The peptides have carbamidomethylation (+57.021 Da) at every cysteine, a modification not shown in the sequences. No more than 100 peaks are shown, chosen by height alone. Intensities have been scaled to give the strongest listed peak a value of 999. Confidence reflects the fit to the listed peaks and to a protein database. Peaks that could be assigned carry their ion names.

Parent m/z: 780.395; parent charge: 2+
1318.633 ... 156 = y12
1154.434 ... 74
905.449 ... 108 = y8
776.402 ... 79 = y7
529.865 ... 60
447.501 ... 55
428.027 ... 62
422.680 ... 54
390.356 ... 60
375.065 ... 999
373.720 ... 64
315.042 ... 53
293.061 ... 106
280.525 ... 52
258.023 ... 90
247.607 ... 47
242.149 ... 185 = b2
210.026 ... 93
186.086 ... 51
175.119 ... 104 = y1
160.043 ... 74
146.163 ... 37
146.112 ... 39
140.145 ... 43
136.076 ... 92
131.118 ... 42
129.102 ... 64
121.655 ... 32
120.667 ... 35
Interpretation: LQEQGVEGVATLCR
Certainty: 0.90
Modified residues: only the fixed ones
Calculated monoisotopic mass: 1558.7773 Da
Explained intensity: 21%
Bonds covered: 4 of 13
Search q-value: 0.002
Species: Synechococcus elongatus
Residues whose order the peaks leave open: L1-Q2, E3-V6, G8-C13

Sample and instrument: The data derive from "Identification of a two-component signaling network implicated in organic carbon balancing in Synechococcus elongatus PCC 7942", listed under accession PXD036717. The sample under study is from Synechococcus elongatus PCC 7942 = FACHB-805. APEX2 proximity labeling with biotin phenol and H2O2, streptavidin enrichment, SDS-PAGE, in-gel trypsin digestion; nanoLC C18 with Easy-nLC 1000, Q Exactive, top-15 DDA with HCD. Recorded for this sample: strain: PCC 7942; material: cells; genotype: sucrose export strain (CscB-SPS); extract: streptavidin-enriched biotinylated proteins; comparison: RpaA-APEX2 bait versus parent strain without fusion. Protease used: trypsin. Acquisition instrument: Q Exactive. Charge deconvolution was applied to those fragments whose charge was readable.